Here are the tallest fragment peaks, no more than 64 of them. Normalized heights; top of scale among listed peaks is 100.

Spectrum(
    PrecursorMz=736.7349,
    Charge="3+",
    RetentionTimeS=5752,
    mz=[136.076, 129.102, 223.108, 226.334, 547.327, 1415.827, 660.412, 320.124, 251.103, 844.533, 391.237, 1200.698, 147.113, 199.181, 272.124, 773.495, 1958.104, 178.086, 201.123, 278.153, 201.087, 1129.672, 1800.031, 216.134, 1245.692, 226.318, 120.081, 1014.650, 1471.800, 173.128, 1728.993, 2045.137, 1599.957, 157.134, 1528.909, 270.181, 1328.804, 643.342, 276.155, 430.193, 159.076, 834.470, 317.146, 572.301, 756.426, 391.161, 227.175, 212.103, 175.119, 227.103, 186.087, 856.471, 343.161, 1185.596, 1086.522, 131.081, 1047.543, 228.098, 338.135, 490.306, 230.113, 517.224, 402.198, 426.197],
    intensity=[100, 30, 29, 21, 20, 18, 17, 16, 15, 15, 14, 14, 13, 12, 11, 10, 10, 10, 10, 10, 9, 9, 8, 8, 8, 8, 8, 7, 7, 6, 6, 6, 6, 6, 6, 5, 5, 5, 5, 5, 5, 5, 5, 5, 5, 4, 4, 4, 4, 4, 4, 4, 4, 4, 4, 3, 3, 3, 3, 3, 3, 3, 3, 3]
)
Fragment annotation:
- y1 +K, 147.113
- y2 +M, 278.153
- y3 +L, 391.237
- y4 +V, 490.306
- y5 +G, 547.327
- y6 +I, 660.412
- y7 +I, 773.495
- y8 +A, 844.533
- y11 +DGL, 1129.672
- y12 +A, 1200.698
- y13 +K, 1328.804
- y14 +S, 1415.827
- y15 +I, 1528.909
- y16 +A, 1599.957
- y17 +E, 1728.993
- y18 +A, 1800.031
- y20 +SA, 1958.104
- y21 +S, 2045.137
- b2 +YS, 251.103
- b3 +S, 338.135
- y1-H2O, 129.102
- b3-H2O, 320.124
- b4-H2O, 391.161
- a2, 223.108
- SA-CO internal, 131.081
- SA internal, 159.076
- IS-CO internal, 173.128
- II-CO internal, 199.181
- AE internal, 201.087
- IS internal, 201.123
- SAA-H2O internal, 212.103
- SK internal, 216.134
- II internal, 227.175
- SAA internal, 230.113
- IGV internal, 270.181
- AAE internal, 272.124
- SSAA internal, 317.146
- AAEA internal, 343.161
- SKAD internal, 402.198
- Imm-Y, 136.076
Proposed sequence: YSSAAEAISKADGLAIIGVLMK (high)
Molecular formula: C98H166N24O31S
Explained intensity: 77%
Cleavages seen: 19 of 21
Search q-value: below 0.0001
From protein: Carbonic anhydrase 1 (Ca1, B0BNN3)
Location: 129-150
Species: Rattus norvegicus
Measured neutral mass: 2207.183 Da
Residues the ladder does not order: D12-L14

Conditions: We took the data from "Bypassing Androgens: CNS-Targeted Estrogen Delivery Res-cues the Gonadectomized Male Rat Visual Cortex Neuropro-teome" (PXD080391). The sample was prepared from Rattus norvegicus. Sample details: strain: Brown Norway; material: visual cortex; treatment: orchiectomy. Digest: trypsin. Data were collected on Orbitrap Exploris 480.